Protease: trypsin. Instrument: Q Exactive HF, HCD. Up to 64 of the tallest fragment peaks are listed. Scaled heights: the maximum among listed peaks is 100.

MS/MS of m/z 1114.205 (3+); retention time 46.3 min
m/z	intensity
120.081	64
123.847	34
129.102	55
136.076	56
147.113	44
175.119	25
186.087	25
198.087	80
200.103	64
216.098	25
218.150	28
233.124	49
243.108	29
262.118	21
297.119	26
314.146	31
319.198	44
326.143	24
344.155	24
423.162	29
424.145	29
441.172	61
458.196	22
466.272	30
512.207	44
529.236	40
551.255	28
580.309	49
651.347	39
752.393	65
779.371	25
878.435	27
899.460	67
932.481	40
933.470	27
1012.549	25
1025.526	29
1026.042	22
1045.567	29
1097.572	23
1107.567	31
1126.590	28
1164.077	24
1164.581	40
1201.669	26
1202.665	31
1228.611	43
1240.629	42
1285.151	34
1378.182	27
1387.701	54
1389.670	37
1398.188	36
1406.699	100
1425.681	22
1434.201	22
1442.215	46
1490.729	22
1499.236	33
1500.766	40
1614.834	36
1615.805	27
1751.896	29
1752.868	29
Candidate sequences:
1. GSAQNAGGEIENYGIQHNIFNNLFTANFTAK - 99%
Modifications: none
Theoretical neutral mass: 3339.5909 Da
Explained intensity: 73%
Backbone bonds with an ion: 24 of 30
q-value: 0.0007
Measured neutral mass: 3339.593 Da
Residues whose order the peaks leave open: G1-A3, G8-E9, N12-Y13, G14-Q16
Annotation: 120.08 [imm. F]; 129.10 [y1-H2O]; 136.08 [imm. Y]; 147.11 [y1]; 186.09 [internal NA]; 198.09 [b3-H2O]; 200.10 [internal AQ]; 216.10 [b3]; 218.15 [y2]; 243.11 [internal QN]; 262.12 [internal FN]; 314.15 [internal AQN]; 319.20 [y3]; 326.14 [b4-H2O]; 344.16 [b4]; 441.17 [b5-NH3]; 458.20 [b5]; 466.27 [y4]; 512.21 [b6-NH3]; 529.24 [b6]; 580.31 [y5]; 651.35 [y6]; 752.39 [y7]; 899.46 [y8]; 1012.55 [y9]; 1025.53 [y18²⁺]; 1126.59 [y10]; 1164.08 [y20²⁺]; 1164.58 [y20²⁺ 13C]; 1228.61 [y21²⁺]; 1240.63 [y11]; 1285.15 [y22²⁺]; 1378.18 [y24²⁺]; 1387.70 [y12]; 1398.19 [y25-NH3²⁺]; 1406.70 [y25²⁺]; 1442.22 [y26²⁺]; 1490.73 [y27-NH3²⁺]; 1499.24 [y27²⁺]; 1500.77 [y13]; 1614.83 [y14]; 1751.90 [y15]